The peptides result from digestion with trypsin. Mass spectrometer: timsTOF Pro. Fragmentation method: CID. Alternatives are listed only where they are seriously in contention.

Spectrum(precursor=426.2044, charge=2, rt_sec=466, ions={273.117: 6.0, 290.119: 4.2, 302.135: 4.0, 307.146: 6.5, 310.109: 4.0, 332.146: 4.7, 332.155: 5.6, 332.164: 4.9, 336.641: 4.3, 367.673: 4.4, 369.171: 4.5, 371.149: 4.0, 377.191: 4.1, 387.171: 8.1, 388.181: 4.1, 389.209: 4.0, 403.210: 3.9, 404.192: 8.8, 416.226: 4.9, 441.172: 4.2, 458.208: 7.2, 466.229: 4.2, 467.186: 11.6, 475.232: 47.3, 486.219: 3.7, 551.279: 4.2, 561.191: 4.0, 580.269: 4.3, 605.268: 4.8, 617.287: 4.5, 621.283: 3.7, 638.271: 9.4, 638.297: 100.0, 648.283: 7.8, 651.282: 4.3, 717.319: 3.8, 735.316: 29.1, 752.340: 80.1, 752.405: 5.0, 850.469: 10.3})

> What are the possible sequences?
* VNYANDR | very likely

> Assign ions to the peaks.
638.297: y(5), 752.340: y(6), 475.232: y(4), 735.316: y(6)-NH3, 404.192: y(3), 458.208: y(4)-NH3, 273.117: y(2)-NH3

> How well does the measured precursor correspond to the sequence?
Theoretical m/z 426.2039; mass error +1.1 ppm.

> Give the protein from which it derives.
Glycine-rich RNA-binding protein 3, mitochondrial (RBG3, Q9FNR1), residues 113 to 119 (shared; other genes: 1).

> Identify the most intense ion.
The peak at m/z 638.297 is the ion y(5), which here means the last 5 residues (YANDR), charge 1+.

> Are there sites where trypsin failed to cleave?
None present.